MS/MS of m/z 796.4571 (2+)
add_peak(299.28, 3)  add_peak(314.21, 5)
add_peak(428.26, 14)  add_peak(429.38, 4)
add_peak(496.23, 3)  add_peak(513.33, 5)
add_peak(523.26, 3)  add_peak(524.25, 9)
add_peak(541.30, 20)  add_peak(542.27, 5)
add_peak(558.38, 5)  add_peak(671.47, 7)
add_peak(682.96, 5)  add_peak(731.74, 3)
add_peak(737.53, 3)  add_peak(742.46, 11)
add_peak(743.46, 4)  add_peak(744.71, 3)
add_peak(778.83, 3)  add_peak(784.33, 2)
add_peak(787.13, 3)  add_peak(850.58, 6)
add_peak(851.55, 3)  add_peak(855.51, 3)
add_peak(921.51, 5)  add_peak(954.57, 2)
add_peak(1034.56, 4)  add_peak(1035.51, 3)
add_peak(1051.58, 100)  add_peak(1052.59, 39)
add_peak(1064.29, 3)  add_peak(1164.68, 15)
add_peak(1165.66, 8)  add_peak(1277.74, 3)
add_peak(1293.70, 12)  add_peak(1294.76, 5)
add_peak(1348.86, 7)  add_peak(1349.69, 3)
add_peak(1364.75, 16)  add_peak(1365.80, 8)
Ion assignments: 558.38: y5+ | 671.47: y6+ | 742.46: y7+ | 855.51: y8+ | 954.57: y9+ | 1051.58: y10+ | 1164.68: y11+ | 1293.70: y12+ | 1364.75: y13+ | 682.96: y13++ | 299.28: b3+ | 428.26: b4+ | 541.30: b5+ | 737.53: b7+ | 850.58: b8+ | 921.51: b9+ | 1277.74: b12+ | 1348.86: b13+ | 523.26: b5-H2O+ | 524.25: b5-NH3+ | 513.33: a5+ | 542.27: b5+ M+1 | 743.46: y7+ M+1 | 851.55: b8+ M+1 | 1052.59: y10+ M+1 | 1165.66: y11+ M+1 | 1294.76: y12+ M+1 | 1349.69: b13+ M+1 | 1365.80: y13+ M+1
Best hit: NIAELPVIALENAPK
Estimated confidence: 0.99
Modifications: none
Backbone bonds with an ion: 11 of 14

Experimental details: Organisms in this study: Bathymodiolus thermophilus and Bathymodiolus azoricus. The sample: material: gill tissue. Cleavage enzyme: trypsin. Fragment masses are of low resolution, good to about 0.5 m/z.